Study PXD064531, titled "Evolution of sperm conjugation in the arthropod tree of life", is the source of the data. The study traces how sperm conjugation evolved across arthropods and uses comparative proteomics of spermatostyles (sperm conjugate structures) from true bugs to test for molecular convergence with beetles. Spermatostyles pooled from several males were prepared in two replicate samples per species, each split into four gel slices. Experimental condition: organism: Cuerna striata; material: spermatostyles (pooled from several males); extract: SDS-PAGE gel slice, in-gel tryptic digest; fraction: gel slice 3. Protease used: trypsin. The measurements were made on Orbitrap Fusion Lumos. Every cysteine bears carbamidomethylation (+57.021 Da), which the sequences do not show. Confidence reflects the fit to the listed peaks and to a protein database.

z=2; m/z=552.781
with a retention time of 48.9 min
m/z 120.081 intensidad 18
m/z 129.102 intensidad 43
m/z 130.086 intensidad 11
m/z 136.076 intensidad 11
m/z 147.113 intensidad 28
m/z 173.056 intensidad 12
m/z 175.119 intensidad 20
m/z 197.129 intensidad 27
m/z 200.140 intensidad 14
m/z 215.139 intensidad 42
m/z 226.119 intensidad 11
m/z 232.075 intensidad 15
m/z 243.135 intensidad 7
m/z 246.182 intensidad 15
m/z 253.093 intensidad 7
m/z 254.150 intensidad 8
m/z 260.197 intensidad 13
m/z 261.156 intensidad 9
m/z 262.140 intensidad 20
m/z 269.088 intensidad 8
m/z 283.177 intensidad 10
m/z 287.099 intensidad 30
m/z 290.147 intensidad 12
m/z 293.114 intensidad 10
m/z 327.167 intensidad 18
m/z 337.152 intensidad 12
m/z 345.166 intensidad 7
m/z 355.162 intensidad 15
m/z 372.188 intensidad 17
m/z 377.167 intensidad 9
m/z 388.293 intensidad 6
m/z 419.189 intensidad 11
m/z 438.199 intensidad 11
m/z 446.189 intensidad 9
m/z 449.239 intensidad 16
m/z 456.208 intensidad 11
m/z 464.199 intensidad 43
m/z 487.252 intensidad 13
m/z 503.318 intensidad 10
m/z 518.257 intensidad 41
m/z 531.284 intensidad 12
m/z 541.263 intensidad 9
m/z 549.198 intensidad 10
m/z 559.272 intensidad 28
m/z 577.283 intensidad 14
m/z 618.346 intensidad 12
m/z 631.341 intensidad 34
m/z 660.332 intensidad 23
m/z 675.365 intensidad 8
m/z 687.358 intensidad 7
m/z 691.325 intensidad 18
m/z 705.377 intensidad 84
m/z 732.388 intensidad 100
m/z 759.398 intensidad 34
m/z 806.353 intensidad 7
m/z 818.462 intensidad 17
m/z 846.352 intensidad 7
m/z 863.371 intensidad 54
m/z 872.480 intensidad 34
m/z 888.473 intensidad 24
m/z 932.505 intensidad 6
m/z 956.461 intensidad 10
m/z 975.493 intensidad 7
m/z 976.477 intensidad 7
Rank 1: ESGVTIVEDR
Certainty: 0.99
Molecular formula: C45H77N13O19
Matched intensity: 22%
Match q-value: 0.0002
Precursor neutral mass: 1103.547 Da
Stretches of unproven order: E1-S2, G3-V4
Peak annotations: 732.388: y6, 518.257: y4, 631.341: y5, 888.473: y8, 175.119: y1, 355.162: b4-H2O, 290.147: y2, 419.189: y3, 456.208: b5-H2O